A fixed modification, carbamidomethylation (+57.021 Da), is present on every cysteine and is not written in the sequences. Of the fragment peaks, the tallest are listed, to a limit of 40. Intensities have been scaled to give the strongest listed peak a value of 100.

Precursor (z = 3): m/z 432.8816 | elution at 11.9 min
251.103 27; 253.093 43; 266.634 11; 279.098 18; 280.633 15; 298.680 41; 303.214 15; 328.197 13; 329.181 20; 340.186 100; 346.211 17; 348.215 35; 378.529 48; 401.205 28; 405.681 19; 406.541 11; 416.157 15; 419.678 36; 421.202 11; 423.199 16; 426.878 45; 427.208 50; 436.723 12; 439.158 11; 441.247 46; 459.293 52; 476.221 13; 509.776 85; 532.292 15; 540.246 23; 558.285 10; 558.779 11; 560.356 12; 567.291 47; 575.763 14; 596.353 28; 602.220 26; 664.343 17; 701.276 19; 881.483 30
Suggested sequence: YDHGEVHLQAK
Est. probability: 99%
Close rivals: none
Modified residues: none | Precursor mass error: -2.2 ppm | Bonds covered: 9 of 10 | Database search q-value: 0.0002 | Protein match: DNA-directed RNA polymerase subunit beta' (rpoC, Q1D7U2) | Position in protein: 538-548 | Protein's organism: Myxococcus xanthus | Peptide ends: one end was not made by the enzyme | Residues whose order the peaks leave open: G4-E5
Matched peaks:
a2	251.103
internal DH	253.093
b2	279.098
y5++	298.680
y3-H2O	328.197
y3-NH3	329.181
y9+++	340.186
y3	346.211
y6++	348.215
y10+++	378.529
b3	416.157
b7++	419.678
internal HGEV	423.199
p-H2O+++	426.878
p-NH3+++	427.208
internal DHGE	439.158
y8++	441.247
y4	459.293
b8++	476.221
y9++	509.776
b9++	540.246
y10-H2O++	558.285
y10-NH3++	558.779
y10++	567.291
b10++	575.763
y5	596.353
b5	602.220
y8	881.483

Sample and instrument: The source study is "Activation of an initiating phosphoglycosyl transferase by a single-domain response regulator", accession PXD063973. The sample was taken from Myxococcus xanthus DK 1622. Experimental condition: strain: DK1622 background; material: cells. Protease for the digest: trypsin. Fragmentation: HCD; instrument: Orbitrap Exploris 480.